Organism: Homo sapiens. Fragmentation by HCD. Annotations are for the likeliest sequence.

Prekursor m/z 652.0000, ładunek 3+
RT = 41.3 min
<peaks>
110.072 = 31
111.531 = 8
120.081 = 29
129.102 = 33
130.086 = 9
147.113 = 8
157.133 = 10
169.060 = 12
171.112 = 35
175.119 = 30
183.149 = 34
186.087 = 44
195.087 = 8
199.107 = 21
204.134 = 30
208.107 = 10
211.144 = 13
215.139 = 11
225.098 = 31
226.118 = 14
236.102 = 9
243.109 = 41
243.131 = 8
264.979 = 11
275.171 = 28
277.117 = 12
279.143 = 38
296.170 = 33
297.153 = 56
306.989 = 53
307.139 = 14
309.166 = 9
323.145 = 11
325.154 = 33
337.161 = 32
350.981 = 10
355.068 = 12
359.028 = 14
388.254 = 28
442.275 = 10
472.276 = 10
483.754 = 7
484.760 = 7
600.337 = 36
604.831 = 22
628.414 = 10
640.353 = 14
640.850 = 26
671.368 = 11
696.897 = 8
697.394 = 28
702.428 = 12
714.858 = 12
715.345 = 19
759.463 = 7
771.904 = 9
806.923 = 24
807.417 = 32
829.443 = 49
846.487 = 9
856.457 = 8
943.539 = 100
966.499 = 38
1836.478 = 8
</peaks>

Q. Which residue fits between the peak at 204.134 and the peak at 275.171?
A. The interval measures 71.037 and matches alanine (A), residue mass 71.037.

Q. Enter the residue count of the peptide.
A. A total of 20 residues.

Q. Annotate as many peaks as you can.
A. y1 at 147.11 | y2 at 204.13 | y3 at 275.17 | y4 at 388.25 | y6 at 600.34 | y7 at 671.37 | y9 at 829.44 | y10 at 966.50 | y10++ at 483.75 | y14++ at 714.86 | y16++ at 806.92 | y17++ at 856.46 | b2 at 186.09 | b3 at 243.11 | y1-H2O at 129.10 | y1-NH3 at 130.09 | b2-NH3 at 169.06 | b3-H2O at 225.10 | b4-NH3 at 325.15 | imm(H) at 110.07 | imm(F) at 120.08

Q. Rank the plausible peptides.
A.
- ANGVAIFESVHGTAPDIAGK [very likely]

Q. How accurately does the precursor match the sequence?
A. Theoretical m/z 652.0058; mass error -8.9 ppm.